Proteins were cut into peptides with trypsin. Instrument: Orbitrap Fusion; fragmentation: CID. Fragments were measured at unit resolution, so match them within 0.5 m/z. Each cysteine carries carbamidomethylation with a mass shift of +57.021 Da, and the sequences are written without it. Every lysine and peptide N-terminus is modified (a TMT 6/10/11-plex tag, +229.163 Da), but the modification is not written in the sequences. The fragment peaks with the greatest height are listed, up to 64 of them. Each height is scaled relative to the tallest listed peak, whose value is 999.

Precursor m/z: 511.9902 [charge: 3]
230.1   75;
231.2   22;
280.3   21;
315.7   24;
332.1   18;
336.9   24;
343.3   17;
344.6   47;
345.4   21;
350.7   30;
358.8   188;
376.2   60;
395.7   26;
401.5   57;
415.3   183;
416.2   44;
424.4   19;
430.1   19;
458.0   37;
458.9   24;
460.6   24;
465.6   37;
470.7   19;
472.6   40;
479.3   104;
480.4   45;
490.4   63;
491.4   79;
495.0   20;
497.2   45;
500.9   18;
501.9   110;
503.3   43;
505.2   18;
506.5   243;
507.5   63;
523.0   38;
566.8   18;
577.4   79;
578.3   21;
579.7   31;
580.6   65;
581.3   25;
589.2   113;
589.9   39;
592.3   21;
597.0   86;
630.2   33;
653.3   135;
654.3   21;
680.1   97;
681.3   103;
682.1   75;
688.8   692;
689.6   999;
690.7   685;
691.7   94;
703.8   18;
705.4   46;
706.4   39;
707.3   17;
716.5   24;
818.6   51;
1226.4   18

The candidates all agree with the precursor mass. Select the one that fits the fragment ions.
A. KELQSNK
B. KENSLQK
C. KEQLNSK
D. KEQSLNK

A fits best. How many b and y ions does each candidate match? 11 for A, 7 for B, 9 for C and 9 for D.

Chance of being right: 90%
Fragment ions:
376.2: y1 +K
490.4: y2 +N
577.4: y3 +S
705.4: y4 +Q
818.6: y5 +L
716.5: b2 +KE
358.8: b2²⁺
415.3: b3²⁺ +L
479.3: b4²⁺ +Q
523.0: b5²⁺ +S
688.8: a2
506.5: precursor-H2O³⁺
578.3: y3 isotope